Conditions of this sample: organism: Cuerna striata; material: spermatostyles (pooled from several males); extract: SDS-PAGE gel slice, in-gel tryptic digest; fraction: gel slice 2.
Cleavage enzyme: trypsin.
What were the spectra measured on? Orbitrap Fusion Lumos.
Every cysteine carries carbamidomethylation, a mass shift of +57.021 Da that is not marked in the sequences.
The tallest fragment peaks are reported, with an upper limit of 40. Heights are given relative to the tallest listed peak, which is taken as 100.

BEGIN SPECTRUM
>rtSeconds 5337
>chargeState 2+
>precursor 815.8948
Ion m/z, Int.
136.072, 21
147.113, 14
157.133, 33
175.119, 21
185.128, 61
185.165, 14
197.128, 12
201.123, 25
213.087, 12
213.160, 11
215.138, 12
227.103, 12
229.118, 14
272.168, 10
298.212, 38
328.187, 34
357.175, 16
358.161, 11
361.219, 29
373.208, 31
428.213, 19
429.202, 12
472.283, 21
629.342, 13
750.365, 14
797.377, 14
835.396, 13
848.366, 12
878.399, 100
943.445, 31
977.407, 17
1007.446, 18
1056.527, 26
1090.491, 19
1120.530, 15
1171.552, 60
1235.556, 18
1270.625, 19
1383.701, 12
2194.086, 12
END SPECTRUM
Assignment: DLQALIESTGDDPEK
Probability: 0.99
Other candidates: n/a
Chemical formula: C68H111N17O29
Explained intensity: 19%
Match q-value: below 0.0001
From protein: Uncharacterized protein (g.30738, A0A1B6GQB2)
Peak identities:
147.113	y1
201.123	a2
229.118	b2
357.175	b3
373.208	y3
428.213	b4
848.366	y8
977.407	y9
1090.491	y10
Probable co-eluting peptide: AILVDLEPGTM(ox)DSVR (2+, m/z 816.42): y1 175.119, b2 185.128, b3 298.212, y3 361.219, y8 878.399, y9 1007.446, y10 1120.530, y11 1235.556